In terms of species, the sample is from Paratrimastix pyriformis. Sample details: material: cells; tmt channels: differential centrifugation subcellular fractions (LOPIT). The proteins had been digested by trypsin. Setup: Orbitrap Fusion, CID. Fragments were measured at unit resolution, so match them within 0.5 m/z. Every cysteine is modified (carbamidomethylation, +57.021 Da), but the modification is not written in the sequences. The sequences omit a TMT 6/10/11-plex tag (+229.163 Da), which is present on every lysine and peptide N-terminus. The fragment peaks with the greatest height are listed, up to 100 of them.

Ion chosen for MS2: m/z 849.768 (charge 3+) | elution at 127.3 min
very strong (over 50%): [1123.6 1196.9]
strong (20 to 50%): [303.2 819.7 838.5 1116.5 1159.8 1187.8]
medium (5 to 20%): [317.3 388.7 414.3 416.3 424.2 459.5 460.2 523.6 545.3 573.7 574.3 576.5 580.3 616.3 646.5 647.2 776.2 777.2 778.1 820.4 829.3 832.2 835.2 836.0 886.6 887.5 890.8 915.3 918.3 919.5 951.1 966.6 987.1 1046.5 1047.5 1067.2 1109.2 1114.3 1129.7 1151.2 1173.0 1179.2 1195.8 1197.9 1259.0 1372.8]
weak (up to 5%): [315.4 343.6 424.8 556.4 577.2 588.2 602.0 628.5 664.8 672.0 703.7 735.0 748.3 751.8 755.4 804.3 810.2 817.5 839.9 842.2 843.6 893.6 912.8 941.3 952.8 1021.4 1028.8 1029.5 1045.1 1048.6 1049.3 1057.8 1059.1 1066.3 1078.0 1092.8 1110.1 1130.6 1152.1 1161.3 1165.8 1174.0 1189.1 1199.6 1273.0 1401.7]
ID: SVCAEAAQLIETLCRPSEQR [99%]
PTMs: only the fixed ones | Chemical formula: C102[13C]4H180N31[15N]O36S2 | Monoisotopic mass: 2546.2784 Da | Intensity explained: 30% | Taxon: Paratrimastix pyriformis | Residues the ladder does not order: I10-E11, T12-R15, P16-E18, Q19-R20
Fragment assignments:
mz,ion
303.2,y2
317.3,b1
388.7,b5++
414.3,y3-H2O
416.3,b2
424.2,b6++
576.5,b3
580.3,b9++
616.3,y5
776.2,b5
777.2,b5 M+1
886.6,y15++
915.3,y7-NH3
918.3,b7
919.5,b7 M+1
951.1,y16++
966.6,b15++
1029.5,b8-NH3
1046.5,b8
1047.5,b8 M+1
1114.3,b18-H2O++
1116.5,y19++
1159.8,b9
1401.7,b11